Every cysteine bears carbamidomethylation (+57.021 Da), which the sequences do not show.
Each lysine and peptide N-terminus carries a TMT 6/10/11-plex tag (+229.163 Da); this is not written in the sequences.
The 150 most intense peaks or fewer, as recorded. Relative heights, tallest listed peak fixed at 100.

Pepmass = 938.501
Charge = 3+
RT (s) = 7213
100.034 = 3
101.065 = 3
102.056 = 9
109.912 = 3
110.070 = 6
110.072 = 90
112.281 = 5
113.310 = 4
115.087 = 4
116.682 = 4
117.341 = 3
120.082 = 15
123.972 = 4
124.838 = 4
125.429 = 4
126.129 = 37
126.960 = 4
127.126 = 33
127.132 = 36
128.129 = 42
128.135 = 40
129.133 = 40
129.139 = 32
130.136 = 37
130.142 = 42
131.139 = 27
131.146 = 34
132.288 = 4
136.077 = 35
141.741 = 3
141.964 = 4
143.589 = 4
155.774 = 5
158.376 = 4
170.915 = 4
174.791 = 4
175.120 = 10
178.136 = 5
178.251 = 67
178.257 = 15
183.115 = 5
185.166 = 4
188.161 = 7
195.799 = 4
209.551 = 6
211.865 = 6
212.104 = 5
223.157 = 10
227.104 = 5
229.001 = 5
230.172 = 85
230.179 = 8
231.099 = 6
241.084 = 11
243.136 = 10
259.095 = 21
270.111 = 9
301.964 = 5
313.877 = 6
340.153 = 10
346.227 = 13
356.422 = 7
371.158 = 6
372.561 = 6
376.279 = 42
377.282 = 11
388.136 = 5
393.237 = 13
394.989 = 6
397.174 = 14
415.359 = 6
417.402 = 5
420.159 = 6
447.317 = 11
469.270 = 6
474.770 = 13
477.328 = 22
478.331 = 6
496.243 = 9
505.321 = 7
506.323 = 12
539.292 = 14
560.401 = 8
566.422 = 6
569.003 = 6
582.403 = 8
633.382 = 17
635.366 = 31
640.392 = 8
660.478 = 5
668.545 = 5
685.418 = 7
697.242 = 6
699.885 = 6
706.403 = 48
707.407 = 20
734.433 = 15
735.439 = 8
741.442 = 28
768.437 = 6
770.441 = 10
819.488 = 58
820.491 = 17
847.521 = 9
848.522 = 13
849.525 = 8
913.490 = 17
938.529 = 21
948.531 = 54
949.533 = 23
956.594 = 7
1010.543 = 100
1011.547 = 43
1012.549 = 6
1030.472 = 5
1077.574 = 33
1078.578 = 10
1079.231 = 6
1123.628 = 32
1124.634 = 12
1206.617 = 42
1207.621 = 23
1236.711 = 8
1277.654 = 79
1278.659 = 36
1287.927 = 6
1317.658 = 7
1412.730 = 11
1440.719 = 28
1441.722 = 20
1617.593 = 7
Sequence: YLEALEEEAYHILPGDTYTK 99%
Modifications: only the fixed ones | Elemental formula: C124[13C]8H199N25[15N]2O40 | Calculated monoisotopic mass: 2812.4577 Da | Intensity explained: 72% | Source protein: Transcriptional regulator, XRE family (Dhaf_3128, B8G090) | Residues: 32-51 | Residues the ladder does not order: G15-D16
Labelled peaks: {"376.279": "y1", "477.328": "y2", "640.392": "y3", "741.442": "y4", "913.490": "y6", "1010.543": "y7", "1123.628": "y8", "1236.711": "y9", "393.237": "b1", "506.323": "b2", "635.366": "b3", "706.403": "b4", "819.488": "b5", "948.531": "b6", "1077.574": "b7", "1206.617": "b8", "1277.654": "b9", "1440.719": "b10", "1412.730": "a10", "231.099": "int EE-CO", "241.084": "int EE-H2O", "243.136": "int LE", "259.095": "int EE", "270.111": "int PGD", "371.158": "int PGDT", "388.136": "int EEE", "102.056": "imm(E)", "110.072": "imm(H)", "136.077": "imm(Y)", "230.172": "intact tag", "126.129": "reporter", "127.126": "reporter", "127.132": "reporter", "128.129": "reporter", "128.135": "reporter", "129.133": "reporter", "129.139": "reporter", "130.136": "reporter", "130.142": "reporter", "131.139": "reporter", "131.146": "reporter", "377.282": "y1 13C", "478.331": "y2 13C", "707.407": "b4 13C", "820.491": "b5 13C", "949.533": "b6 13C", "1011.547": "y7 13C", "1012.549": "y7 13C2", "1078.578": "b7 13C", "1124.634": "y8 13C", "1207.621": "b8 13C", "1278.659": "b9 13C", "1441.722": "b10 13C"}

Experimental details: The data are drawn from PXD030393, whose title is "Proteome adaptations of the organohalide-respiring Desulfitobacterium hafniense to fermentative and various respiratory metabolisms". Derived from Desulfitobacterium hafniense DCB-2. Sample details: strain: DCB-2; material: cells; extract: OFF-Gel peptide fraction; fraction: 01. The protease used was trypsin. The mass spectrometer used was Orbitrap Fusion Lumos, with HCD as the fragmentation method.